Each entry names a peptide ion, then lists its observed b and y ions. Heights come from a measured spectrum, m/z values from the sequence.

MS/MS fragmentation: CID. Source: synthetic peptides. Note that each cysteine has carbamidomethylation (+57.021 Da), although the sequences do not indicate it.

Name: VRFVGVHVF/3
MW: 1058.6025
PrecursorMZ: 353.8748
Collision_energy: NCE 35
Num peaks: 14
166.0863 11 y1
251.6604 14 b4^2
256.1768 5 b2
279.6554 41 y5^2
329.7054 3 b6^2
398.2348 8 b7^2
402.2136 8 y3
403.2452 24 b3
447.7690 16 b8^2
480.7743 11 y8^2
501.2820 11 y4
502.3136 19 b4
558.3035 100 y5
559.3351 30 b5

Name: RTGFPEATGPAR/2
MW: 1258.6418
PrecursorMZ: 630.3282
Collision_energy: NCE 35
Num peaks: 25
258.1561 2 b2
286.6612 3 y6^2
315.1775 3 b3
343.2088 5 y3
380.1928 2 b7^2
400.2303 16 y4
459.2274 1 b9^2
462.2459 25 b4
501.2780 8 y5
507.7538 3 b10^2
543.2723 2 b11^2
552.2776 1 y11^2
559.2987 5 b5
572.3151 100 y6
688.3413 80 b6
701.3577 4 y7
759.3784 19 b7
798.4105 42 y8
860.4261 28 b8
917.4476 37 b9
945.4789 6 y9
1002.5003 24 y10
1014.5003 1 b10
1085.5375 44 b11
1103.5480 52 y11

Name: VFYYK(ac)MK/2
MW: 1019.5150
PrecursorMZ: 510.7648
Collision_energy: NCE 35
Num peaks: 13
247.1441 27 b2
278.1533 1 y2
387.6964 10 y5^2
410.2074 6 b3
437.7120 1 b6^2
448.2588 5 y3
461.2306 3 y6^2
573.2708 2 b4
611.3221 15 y4
743.3763 3 b5
774.3855 100 y5
874.4167 5 b6
921.4539 5 y6

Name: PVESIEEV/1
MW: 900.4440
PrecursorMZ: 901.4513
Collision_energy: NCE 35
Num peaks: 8
326.1711 39 b3
376.1714 2 y3
413.2031 19 b4
526.2871 22 b5
576.2875 5 y5
655.3297 60 b6
705.3301 7 y6
784.3723 100 b7

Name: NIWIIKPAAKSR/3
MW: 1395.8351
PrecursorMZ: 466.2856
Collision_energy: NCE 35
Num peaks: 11
228.1343 9 b2
315.1901 6 y6^2
379.2376 5 y7^2
384.7420 2 b6^2
414.2136 7 b3
435.7796 13 y8^2
492.3217 17 y9^2
527.2977 3 b4
585.3613 100 y10^2
629.3729 7 y6
640.3817 2 b5

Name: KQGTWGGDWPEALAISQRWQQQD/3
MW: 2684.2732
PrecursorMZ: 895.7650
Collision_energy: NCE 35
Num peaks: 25
390.1619 6 y3
518.2205 4 y4
594.7914 2 y9^2
686.8521 3 y11^2
704.2998 10 y5
713.8411 3 b13^2
749.3597 11 b14^2
805.9017 15 b15^2
830.3792 3 b8
835.4183 4 y14^2
849.4177 8 b16^2
860.4009 7 y6
913.4470 4 b17^2
928.4579 2 y15^2
988.4595 4 y7
991.4976 44 b18^2
1016.4584 3 b9
1075.4916 10 y8
1084.5372 66 b19^2
1148.5665 100 b20^2
1188.5756 3 y9
1212.5958 56 b21^2
1215.0671 2 y21^2
1242.5538 1 b11
1259.6127 2 y10

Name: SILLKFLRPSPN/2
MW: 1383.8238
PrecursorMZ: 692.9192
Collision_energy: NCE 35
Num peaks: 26
201.1234 4 b2
230.1135 11 y2
314.2074 27 b3
317.1456 1 y3
414.1983 12 y4
415.7296 2 y7^2
427.2915 10 b4
479.7771 11 y8^2
486.3237 2 b8^2
534.8500 2 b9^2
536.3191 11 y9^2
555.3865 3 b5
570.2994 24 y5
578.3661 3 b10^2
592.8611 18 y10^2
626.8925 5 b11^2
649.4032 2 y11^2
683.3835 14 y6
702.4549 10 b6
815.5389 11 b7
830.4519 100 y7
958.5469 45 y8
971.6401 42 b8
1071.6310 15 y9
1155.7249 4 b10
1184.7150 5 y10

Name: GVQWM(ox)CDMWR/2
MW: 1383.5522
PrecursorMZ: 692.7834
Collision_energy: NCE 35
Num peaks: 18
285.1557 14 b3
361.1983 24 y2
457.6695 3 y6^2
471.2350 14 b4
492.2387 12 y3
550.7092 5 y7^2
607.2657 20 y4
614.7385 100 y8^2
618.2704 16 b5
664.2726 12 y9^2
767.2963 35 y5
778.3011 3 b6
893.3281 8 b7
914.3317 46 y6
1024.3685 16 b8
1100.4110 70 y7
1210.4479 16 b9
1228.4696 5 y8

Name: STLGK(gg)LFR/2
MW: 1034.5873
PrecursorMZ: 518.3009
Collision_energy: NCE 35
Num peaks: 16
175.1190 8 y1
189.0870 6 b2
302.1711 2 b3
322.1874 34 y2
339.2083 1 y4^2
359.1925 4 b4
367.7190 5 y5^2
424.2610 100 y6^2
435.2714 26 y3
474.7849 16 y7^2
601.3304 15 b5
677.4093 9 y4
714.4145 25 b6
734.4308 61 y5
847.5148 25 y6
861.4828 16 b7